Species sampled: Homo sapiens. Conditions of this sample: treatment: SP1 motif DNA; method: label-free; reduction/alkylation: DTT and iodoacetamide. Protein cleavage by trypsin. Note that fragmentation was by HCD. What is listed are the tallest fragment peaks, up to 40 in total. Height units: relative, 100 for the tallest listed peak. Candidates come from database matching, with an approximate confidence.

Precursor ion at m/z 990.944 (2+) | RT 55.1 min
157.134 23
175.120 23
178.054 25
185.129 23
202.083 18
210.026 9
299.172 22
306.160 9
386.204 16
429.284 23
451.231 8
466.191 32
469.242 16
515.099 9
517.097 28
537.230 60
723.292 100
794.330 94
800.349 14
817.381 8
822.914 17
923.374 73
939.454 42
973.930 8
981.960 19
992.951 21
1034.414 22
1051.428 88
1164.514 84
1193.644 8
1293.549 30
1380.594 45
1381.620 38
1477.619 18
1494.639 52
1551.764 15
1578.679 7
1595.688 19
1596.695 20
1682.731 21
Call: ALNSTNSELQEAGEAC(+57.02)MR
Assignment confidence: 99%
Formula: C77H129N25O32S2
Explained intensity: 77%
Backbone bonds with an ion: 15 of 17
From protein: Transformation/transcription domain-associated protein (TRRAP, Q9Y4A5)
Protein's organism: Homo sapiens
Interpreted peaks:
157.134 23 a2
175.120 23 y1
178.054 25 ?
185.129 23 b2
202.083 18 internal NS
210.026 9 ?
299.172 22 b3
306.160 9 y2
386.204 16 b4
429.284 23 ?
451.231 8 ?
466.191 32 y3
469.242 16 b5-18
515.099 9 ?
517.097 28 ?
537.230 60 y4
723.292 100 y6
794.330 94 y7
800.349 14 b8-17
817.381 8 b8
822.914 17 ?
923.374 73 y8
939.454 42 ?
973.930 8 ?
981.960 19 ?
992.951 21 ?
1034.414 22 y9-17
1051.428 88 y9
1164.514 84 y10
1193.644 8 ?
1293.549 30 y11
1380.594 45 y12
1381.620 38 ?
1477.619 18 y13-17
1494.639 52 y13
1551.764 15 ?
1578.679 7 ?
1595.688 19 y14
1596.695 20 y14 M+1
1682.731 21 y15